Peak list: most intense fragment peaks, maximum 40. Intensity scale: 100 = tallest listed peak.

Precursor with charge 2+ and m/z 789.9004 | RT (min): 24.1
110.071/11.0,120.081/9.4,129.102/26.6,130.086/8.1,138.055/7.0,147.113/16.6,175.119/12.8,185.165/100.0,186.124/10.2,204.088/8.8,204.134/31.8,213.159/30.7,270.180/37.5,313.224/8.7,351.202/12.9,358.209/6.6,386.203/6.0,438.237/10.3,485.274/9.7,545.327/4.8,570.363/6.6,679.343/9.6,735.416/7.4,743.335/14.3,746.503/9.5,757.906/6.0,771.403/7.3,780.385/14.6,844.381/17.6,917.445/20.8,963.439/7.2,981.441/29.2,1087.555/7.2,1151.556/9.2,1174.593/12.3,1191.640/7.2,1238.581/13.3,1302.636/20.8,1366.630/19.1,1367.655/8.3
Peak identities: 110.071 H immonium, 120.081 F immonium, 129.102 y1-H2O, 130.086 y1-NH3, 147.113 y1, 185.165 a2, 186.124 y2-H2O, 204.134 y2, 213.159 b2, 270.180 b3, 351.202 y3, 438.237 y4, 485.274 b6, 679.343 b14-H2O++, 735.416 b8, 743.335 y7, 780.385 y8-CH4SO, 844.381 y8, 917.445 y9-CH4SO, 963.439 y9-H2O, 981.441 y9, 1087.555 y11-CH4SO, 1151.556 y11, 1238.581 y12, 1302.636 y14-CH4SO, 1366.630 y14
ID: VIGASGIHTGTM[+15.9949]SFGK - high
PTMs: oxidation on M12
Chemical formula: C68H111N19O22S
Calculated monoisotopic mass: 1577.7872 Da
Explained intensity: 82%
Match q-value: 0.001
Order not shown by the fragments: V1-I2, G10-M12

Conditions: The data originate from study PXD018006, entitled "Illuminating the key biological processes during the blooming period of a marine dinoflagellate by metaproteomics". The sample was sourced from Prorocentrum donghaiense. Experimental condition: material: cells (field phytoplankton); setting: coastal sea, dinoflagellate bloom area; extract: tryptic peptides, high-pH reversed-phase fraction. Enzymatic digestion was performed using trypsin. Spectra from Q Exactive HF, fragmentation method HCD.